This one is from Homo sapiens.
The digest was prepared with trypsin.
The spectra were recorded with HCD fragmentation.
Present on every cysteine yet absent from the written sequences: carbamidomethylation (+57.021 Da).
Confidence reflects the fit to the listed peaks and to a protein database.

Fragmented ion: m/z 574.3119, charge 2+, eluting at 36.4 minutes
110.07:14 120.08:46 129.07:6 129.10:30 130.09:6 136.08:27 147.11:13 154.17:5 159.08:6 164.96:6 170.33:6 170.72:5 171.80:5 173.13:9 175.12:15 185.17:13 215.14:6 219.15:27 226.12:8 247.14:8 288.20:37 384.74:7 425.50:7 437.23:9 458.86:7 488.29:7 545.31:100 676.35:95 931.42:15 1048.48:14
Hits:
- RQ[+0.9840]WTSLSLR, probability 70%
- RQWTSLSLR at M+1, probability 20%
Protein: LIM domain and actin-binding protein 1 (LIMA1, Q9UHB6)
Position in protein: 9-17
Protein's organism: Homo sapiens
Precursor neutral mass: 1146.609 Da
Peak labels for the first candidate: 175.12 (y1 +R), 288.20 (y2 +L)